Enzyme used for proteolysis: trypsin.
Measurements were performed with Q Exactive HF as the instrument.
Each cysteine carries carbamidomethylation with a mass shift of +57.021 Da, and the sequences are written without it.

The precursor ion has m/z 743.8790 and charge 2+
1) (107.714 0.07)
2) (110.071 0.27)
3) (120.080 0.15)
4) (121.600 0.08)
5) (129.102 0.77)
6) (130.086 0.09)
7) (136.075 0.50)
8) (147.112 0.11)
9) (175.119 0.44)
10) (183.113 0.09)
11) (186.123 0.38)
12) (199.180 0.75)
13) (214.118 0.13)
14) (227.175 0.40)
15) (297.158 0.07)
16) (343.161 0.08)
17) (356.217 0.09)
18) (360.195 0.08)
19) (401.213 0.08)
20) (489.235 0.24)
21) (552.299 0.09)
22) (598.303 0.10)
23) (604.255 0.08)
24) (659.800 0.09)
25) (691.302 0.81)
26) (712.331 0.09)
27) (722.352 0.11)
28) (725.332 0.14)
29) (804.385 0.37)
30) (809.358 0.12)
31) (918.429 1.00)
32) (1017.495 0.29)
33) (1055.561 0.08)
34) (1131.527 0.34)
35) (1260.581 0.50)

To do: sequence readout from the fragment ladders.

For the precursor at m/z 743.8790 in charge state 2+, the neutral mass is 1485.743 Da.

y series from the C-terminal end, starting value H2O + H+ (19.018):
y1 175.119: +156.101 = R
y3 360.195: +185.076 = maybe A + N, or G + Q; order not shown
y4 489.235: +129.040 = E
y6 691.302: +202.067 = maybe A + M, or D + S; order not shown
y7 804.385: +113.083 = L/I
y8 918.429: +114.044 = N
y9 1017.495: +99.066 = V
y10 1131.527: +114.032 = N
y11 1260.581: +129.054 = E
End of the y ladder to MH+: 226.17 = tentatively L/I + L/I

b-ion series, N-terminus onward, starting at 1.007 (a proton):
b2 227.175: +226.168 = tentatively L/I + L/I
b3 356.217: +129.042 = E

Sequence with mass gaps: <226.168>ENVNL<202.067>E<185.076>R. I and L are not distinguished.

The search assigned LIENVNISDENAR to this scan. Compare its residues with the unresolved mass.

226.168 Da is LI, whose residues add up to 226.168.
202.067 Da is SD, whose residues add up to 202.059.
185.076 Da is NA, whose residues add up to 185.080.
Calculated mass 1485.742 Da; observed 1485.743 Da.

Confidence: secure
Marked peaks:
175.119 y1
360.195 y3
489.235 y4
691.302 y6
804.385 y7
918.429 y8
1017.495 y9
1131.527 y10
1260.581 y11
227.175 b2
356.217 b3
552.299 b5-NH3
199.180 a2
186.123 internal-NV-CO
214.118 internal-NV
343.161 internal-ENV